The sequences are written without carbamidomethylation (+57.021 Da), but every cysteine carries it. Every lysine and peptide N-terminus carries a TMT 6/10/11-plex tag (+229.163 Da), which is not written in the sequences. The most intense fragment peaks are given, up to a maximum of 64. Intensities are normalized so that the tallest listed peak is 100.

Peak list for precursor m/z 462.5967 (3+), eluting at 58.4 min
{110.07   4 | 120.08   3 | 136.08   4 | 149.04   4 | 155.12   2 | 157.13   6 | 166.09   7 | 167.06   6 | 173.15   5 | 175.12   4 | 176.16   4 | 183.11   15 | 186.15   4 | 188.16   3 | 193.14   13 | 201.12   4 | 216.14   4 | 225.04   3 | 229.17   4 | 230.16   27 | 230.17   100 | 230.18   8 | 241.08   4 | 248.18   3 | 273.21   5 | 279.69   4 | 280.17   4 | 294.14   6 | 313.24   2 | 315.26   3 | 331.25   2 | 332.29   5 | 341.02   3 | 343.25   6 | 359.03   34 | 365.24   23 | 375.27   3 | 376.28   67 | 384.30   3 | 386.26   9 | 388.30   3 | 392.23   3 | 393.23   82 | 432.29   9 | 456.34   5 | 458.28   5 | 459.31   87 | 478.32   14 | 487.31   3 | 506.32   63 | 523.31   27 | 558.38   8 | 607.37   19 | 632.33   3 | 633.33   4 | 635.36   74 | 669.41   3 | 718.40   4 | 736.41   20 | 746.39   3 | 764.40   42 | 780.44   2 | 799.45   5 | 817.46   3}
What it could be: {"YLEEVM(+15.99)K": "99%"}
Modifications: oxidation on M6
Monoisotopic mass: 1384.7678 Da
Share of listed intensity explained: 69%
Bond coverage: 6 of 6
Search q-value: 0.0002
Protein's organism: Homo sapiens
Peak identities:
{110.07   4 <?> | 120.08   3 <?> | 136.08   4 <imm Y> | 149.04   4 <?> | 155.12   2 <?> | 157.13   6 <?> | 166.09   7 <?> | 167.06   6 <?> | 173.15   5 <?> | 175.12   4 <?> | 176.16   4 <?> | 183.11   15 <?> | 186.15   4 <?> | 188.16   3 <?> | 193.14   13 <?> | 201.12   4 <?> | 216.14   4 <?> | 225.04   3 <?> | 229.17   4 <?> | 230.16   27 <?> | 230.17   100 <tag ion> | 230.18   8 <?> | 241.08   4 <?> | 248.18   3 <?> | 273.21   5 <?> | 279.69   4 <?> | 280.17   4 <?> | 294.14   6 <?> | 313.24   2 <?> | 315.26   3 <?> | 331.25   2 <?> | 332.29   5 <?> | 341.02   3 <?> | 343.25   6 <?> | 359.03   34 <?> | 365.24   23 <a1> | 375.27   3 <?> | 376.28   67 <y1> | 384.30   3 <?> | 386.26   9 <?> | 388.30   3 <?> | 392.23   3 <?> | 393.23   82 <b1> | 432.29   9 <?> | 456.34   5 <?> | 458.28   5 <?> | 459.31   87 <y2-CH4SO> | 478.32   14 <a2> | 487.31   3 <?> | 506.32   63 <b2> | 523.31   27 <y2> | 558.38   8 <y3-CH4SO> | 607.37   19 <a3> | 632.33   3 <?> | 633.33   4 <?> | 635.36   74 <b3> | 669.41   3 <?> | 718.40   4 <?> | 736.41   20 <a4> | 746.39   3 <b4-H2O> | 764.40   42 <b4> | 780.44   2 <?> | 799.45   5 <?> | 817.46   3 <?>}

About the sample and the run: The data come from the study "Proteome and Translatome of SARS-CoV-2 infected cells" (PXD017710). Organism of origin: Homo sapiens. Protease used: trypsin. These are HCD spectra acquired on Q Exactive HF.